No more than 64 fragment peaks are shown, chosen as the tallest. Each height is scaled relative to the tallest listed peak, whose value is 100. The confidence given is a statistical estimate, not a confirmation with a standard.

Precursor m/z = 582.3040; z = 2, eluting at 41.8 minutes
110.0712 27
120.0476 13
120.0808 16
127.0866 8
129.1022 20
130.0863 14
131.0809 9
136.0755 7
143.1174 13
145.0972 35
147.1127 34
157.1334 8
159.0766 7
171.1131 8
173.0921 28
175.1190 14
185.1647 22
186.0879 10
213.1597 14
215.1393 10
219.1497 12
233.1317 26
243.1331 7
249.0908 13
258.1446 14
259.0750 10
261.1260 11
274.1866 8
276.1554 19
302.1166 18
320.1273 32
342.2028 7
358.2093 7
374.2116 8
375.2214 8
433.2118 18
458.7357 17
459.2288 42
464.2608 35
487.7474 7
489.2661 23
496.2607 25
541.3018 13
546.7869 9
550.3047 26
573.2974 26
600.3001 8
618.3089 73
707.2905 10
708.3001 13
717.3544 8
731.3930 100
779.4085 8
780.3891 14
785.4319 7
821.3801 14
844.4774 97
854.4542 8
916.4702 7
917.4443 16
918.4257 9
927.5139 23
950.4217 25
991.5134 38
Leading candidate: ATM(+15.99)LIENVEK
Probability correct: 0.99
Other contenders: none
Modified residues: oxidation on M3
Molecular formula: C49H86N12O18S
Theoretical neutral mass: 1162.5904 Da
Matched intensity: 65%
Bonds covered: 9 of 9
Source protein: Long-chain-fatty-acid--CoA ligase 5 (Acsl5, O88813)
Observed mass: 1162.593 Da
Order not fixed by the main ion series: none
Explained peaks: 147.1127 -> y1, 276.1554 -> y2, 375.2214 -> y3, 489.2661 -> y4, 618.3089 -> y5, 731.3930 -> y6, 844.4774 -> y7, 991.5134 -> y8, 496.2607 -> y8^2, 546.7869 -> y9^2, 173.0921 -> b2, 320.1273 -> b3, 433.2118 -> b4, 129.1022 -> y1-18, 130.0863 -> y1-17, 258.1446 -> y2-18, 600.3001 -> y5-18, 927.5139 -> y8-64, 464.2608 -> y8-64^2, 487.7474 -> y8-17^2, 302.1166 -> b3-18, 145.0972 -> a2, 550.3047 -> precursor-64^2, 573.2974 -> precursor-18^2, 215.1393 -> internal IE-28, 233.1317 -> internal M(+15.99)L-28, 243.1331 -> internal IE, 249.0908 -> internal TM(+15.99), 261.1260 -> internal M(+15.99)L, 374.2116 -> internal M(+15.99)LI

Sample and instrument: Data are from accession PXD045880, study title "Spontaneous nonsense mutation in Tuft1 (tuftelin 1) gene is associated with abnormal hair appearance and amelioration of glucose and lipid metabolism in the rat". Sample: Rattus norvegicus. Enzymatic digestion was performed using trypsin. Fragmentation was carried out by HCD, with Orbitrap Exploris 480 as the instrument.